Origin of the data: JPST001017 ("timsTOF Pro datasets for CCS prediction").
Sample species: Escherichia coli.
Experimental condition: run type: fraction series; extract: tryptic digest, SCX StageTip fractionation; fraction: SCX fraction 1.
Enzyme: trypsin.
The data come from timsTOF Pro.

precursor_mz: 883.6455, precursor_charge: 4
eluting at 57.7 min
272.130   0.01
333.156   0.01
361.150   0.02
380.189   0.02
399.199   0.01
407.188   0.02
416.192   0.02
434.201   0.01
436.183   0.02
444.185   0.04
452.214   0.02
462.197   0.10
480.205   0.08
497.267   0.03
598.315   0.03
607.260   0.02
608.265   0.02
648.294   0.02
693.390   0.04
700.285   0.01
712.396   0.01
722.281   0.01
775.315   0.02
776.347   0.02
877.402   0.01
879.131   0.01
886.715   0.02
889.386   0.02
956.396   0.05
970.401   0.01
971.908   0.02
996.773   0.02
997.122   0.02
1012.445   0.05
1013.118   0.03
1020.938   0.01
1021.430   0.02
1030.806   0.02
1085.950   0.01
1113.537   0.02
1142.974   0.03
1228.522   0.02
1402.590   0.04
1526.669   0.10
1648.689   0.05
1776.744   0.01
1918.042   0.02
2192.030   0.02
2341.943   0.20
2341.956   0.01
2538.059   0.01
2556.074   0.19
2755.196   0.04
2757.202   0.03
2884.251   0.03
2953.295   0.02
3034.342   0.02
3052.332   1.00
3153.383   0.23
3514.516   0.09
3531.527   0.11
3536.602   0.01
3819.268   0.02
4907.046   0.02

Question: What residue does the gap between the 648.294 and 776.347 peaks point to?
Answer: The gap amounts to 128.053; the matching residue is glutamine (Q) at residue mass 128.059.

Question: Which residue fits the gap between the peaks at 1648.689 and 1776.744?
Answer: Between the peaks lies a gap of 128.055, matching glutamine (Q), for which the residue mass is 128.059.

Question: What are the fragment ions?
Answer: y5 at 607.260, y6 at 722.281, y8 at 956.396, y12 at 1402.590, y13 2+ at 775.315, y14 at 1648.689, y15 at 1776.744, y16 2+ at 970.401, y17 2+ at 1020.938, y19 2+ at 1142.974, y20 at 2341.956, y22 at 2556.074, y25 at 2884.251, y27 at 3052.332, y27 2+ at 1526.669, y28 at 3153.383, b5 at 480.205, b7 at 648.294, b8 at 776.347, b9 at 877.402, y22-H2O at 2538.059, y27-H2O at 3034.342, b4-H2O at 361.150, b5-H2O at 462.197, a5 at 452.214, p-H2O 4+ at 879.131, p at 3531.527, PAQTV internal at 497.267, PAQTVT internal at 598.315

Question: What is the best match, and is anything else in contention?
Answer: GGTYTPAQTVTLGDETYQVM[+15.9949]SAC[+57.0215]KPHDC[+57.0215]GSQR, probability 99%

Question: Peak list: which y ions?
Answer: y5, y6, y8, y12, y13, y14, y15, y16, y17, y19, y20, y22, y25, y27 and y28.